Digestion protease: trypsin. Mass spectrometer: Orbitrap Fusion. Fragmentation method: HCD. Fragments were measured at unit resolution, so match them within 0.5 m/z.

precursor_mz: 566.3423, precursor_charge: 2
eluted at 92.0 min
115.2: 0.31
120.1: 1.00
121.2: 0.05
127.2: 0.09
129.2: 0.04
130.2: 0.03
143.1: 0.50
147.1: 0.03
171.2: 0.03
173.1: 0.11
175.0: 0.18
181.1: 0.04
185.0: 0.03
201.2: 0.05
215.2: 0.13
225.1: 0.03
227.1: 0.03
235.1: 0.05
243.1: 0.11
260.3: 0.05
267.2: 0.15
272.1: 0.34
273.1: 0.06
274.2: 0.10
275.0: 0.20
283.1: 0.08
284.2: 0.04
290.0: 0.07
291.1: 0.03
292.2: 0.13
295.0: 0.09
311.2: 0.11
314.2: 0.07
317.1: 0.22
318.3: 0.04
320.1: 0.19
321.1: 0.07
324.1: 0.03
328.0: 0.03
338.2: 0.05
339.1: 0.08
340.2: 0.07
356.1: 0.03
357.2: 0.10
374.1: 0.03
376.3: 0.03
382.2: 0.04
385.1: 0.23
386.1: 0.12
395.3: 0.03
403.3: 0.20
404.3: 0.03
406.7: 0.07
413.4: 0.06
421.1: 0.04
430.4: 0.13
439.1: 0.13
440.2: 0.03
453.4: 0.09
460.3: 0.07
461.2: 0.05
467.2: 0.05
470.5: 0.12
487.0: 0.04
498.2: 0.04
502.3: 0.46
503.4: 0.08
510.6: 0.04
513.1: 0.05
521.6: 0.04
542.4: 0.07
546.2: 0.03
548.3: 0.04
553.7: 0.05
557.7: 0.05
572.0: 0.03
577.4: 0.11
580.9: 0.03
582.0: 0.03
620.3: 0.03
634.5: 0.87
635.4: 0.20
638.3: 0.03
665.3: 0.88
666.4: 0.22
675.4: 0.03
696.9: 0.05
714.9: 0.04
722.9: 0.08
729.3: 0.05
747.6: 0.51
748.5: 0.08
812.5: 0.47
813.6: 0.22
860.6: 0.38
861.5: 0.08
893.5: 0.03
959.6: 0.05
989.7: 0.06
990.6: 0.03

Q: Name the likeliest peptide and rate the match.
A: AAELLGFLGLK [firm]

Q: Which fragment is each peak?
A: 120.1 [imm(F)] | 634.5 [y6] | 747.6 [y7] | 143.1 [b2] | 860.6 [y8] | 272.1 [b3] | 115.2 [a2] | 385.1 [b4] | 317.1 [y3] | 635.4 [y6 M+1] | 430.4 [y4] | 577.4 [y5] | 243.1 [y2-NH3] | 357.2 [a4] | 748.5 [y7 M+1] | 861.5 [y8 M+1] | 413.4 [y4-NH3] | 989.7 [y9] | 260.3 [y2] | 498.2 [b5] | 990.6 [y9 M+1] | 147.1 [y1]

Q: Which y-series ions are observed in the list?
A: y1, y2, y3, y4, y5, y6, y7, y8 and y9.

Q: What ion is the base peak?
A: That's imm(F) at m/z 120.1, in other words the immonium ion of phenylalanine.

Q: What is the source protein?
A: ABC transporter (BK022_09640, A0A1S1P696), residues 135 to 145; the same sequence is also encoded elsewhere (other genes: 1).

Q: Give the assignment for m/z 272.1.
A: m/z 272.1 is b3: the first 3 residues (AAE), charge 1+.